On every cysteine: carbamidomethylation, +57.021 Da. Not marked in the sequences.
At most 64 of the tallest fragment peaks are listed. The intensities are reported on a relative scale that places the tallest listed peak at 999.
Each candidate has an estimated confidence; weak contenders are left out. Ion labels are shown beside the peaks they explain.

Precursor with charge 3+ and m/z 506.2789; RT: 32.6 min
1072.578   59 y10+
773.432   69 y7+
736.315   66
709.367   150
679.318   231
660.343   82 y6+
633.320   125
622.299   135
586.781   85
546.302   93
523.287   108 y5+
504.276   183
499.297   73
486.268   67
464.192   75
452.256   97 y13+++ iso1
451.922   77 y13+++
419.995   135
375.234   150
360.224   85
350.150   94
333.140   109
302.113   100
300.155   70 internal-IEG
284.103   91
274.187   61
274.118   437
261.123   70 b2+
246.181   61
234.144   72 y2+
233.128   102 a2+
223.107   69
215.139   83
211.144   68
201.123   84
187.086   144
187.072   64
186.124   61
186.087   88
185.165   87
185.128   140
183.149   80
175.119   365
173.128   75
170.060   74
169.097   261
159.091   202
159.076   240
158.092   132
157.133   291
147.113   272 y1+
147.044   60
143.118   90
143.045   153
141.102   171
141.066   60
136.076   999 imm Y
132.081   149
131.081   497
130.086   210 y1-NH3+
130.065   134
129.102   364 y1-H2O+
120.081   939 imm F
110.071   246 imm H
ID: YPAIEGIIHFAASK
Estimated confidence: 99%
Alternative assignments: none close
Mods: none
Chemical formula: C72H109N17O19
Theoretical neutral mass: 1515.8086 Da
Error: +4.2 ppm
Matched intensity: 37%
Bond coverage: 8 of 13
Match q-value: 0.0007
Neutral mass: 1515.815 Da

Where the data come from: Digested with trypsin. Mass spectrometer Q Exactive, fragmentation HCD.